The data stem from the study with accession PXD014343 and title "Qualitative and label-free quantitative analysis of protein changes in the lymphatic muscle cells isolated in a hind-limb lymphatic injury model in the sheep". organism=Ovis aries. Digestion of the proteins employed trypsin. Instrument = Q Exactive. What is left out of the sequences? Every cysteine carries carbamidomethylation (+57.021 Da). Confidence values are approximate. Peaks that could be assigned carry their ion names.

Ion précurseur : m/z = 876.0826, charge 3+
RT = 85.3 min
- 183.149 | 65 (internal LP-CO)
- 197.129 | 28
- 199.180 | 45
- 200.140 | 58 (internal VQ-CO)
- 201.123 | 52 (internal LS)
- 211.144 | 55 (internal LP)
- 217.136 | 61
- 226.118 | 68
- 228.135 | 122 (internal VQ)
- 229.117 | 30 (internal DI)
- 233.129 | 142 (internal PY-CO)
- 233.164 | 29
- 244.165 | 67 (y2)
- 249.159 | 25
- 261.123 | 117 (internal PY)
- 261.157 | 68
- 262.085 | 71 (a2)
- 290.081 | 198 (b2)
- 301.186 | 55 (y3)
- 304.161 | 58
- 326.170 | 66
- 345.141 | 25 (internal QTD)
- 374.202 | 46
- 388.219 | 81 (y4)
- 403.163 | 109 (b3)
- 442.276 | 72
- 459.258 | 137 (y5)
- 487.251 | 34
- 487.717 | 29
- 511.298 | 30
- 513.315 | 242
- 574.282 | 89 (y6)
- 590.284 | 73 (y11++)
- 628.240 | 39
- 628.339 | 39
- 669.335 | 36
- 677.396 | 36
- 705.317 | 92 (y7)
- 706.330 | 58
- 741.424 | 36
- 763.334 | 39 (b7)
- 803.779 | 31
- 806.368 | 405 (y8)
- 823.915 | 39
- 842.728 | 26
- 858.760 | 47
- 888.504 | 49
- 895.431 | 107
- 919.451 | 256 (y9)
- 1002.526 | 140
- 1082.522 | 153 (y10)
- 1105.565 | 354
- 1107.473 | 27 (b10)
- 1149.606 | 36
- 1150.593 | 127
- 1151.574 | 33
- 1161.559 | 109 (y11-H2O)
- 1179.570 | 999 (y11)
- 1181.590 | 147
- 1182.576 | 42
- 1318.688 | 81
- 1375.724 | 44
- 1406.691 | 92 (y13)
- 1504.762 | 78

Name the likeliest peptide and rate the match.
1. CELSSSVQTDINLPYLTMDASGPK, very high, 99%

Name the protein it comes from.
Stress-70 protein, mitochondrial (JEQ12_016836, A0A6P3E4S6), residues 317 to 340 (shared; other genes: 1).

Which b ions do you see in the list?
b2, b3, b7 and b10.